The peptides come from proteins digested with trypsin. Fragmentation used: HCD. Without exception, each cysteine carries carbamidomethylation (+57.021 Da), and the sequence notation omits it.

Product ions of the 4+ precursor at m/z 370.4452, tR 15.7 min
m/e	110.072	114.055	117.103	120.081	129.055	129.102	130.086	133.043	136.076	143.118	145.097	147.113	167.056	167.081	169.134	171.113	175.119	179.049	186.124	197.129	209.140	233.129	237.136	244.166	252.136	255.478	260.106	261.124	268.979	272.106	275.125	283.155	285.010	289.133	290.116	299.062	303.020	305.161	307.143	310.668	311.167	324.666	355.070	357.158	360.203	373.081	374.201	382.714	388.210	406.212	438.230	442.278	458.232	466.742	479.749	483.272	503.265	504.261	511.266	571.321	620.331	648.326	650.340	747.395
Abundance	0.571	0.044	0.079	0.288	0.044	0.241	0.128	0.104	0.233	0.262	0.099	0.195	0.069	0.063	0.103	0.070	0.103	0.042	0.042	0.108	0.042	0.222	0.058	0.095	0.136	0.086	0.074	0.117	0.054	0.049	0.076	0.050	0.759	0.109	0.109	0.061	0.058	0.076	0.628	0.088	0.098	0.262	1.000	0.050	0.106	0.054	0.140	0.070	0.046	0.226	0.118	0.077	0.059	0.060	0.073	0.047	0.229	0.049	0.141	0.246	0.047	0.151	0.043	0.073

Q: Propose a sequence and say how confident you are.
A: PYIHHVQTPVCK 0.99

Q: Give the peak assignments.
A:
y1 147.113
y2 307.143
y3 406.212
y4 503.265
y4^2 252.136
b2 261.124
b4 511.266
b5 648.326
b5^2 324.666
b6 747.395
b7^2 438.230
y1-H2O 129.102
y1-NH3 130.086
y2-H2O 289.133
y2-NH3 290.116
b8-H2O^2 479.749
a2 233.129
a4 483.272
a5 620.331
internal PV-CO 169.134
internal PV 197.129
internal HV-CO 209.140
internal HV 237.136
internal VC 260.106
internal HH 275.125
internal PVC 357.158
internal IHH 388.210
imm. H 110.072
imm. C(cam) 133.043
imm. Y 136.076

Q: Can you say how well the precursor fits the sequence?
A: The m/z should be 370.4448 in theory, so the error is +1.1 ppm.

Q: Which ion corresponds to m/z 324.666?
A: Assignment for m/z 324.666: b5^2, i.e. the first 5 residues (PYIHH), charge 2+.